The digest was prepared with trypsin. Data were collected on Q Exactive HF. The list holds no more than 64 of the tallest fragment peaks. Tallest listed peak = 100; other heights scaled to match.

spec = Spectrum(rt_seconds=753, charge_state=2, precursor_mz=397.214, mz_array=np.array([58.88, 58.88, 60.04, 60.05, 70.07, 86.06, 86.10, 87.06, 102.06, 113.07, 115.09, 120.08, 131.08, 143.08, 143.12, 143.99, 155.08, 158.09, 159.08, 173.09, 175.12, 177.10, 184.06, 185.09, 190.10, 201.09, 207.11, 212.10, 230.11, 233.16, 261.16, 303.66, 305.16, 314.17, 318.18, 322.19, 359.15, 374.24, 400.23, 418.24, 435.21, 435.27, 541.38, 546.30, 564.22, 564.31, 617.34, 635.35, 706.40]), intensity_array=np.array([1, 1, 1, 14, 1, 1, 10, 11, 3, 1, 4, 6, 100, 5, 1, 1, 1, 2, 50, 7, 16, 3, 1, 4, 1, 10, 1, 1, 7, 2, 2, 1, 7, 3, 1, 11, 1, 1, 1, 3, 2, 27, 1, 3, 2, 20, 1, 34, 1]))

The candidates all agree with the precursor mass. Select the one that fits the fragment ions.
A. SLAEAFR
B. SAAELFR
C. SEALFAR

Chosen: B (SAAELFR). b and y ion matches: 3 for A, 9 for B and 2 for C.

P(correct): 0.99
Ions assigned:
a2: 131.08
b2: 159.08
y5: 635.35
y3: 435.27
y4: 564.31
y1: 175.12
a1: 60.05
y2: 322.19
internal-AE: 201.09
immonium L/I: 86.10
y2-NH3: 305.16
b3: 230.11
internal-AE-CO: 173.09
immonium F: 120.08
internal-AA: 143.08
internal-AA-CO: 115.09
internal-AEL: 314.17
y3-NH3: 418.24
immonium E: 102.06
y1-NH3: 158.09
b3-H2O: 212.10
b4: 359.15
y5++: 318.18
y5-H2O: 617.34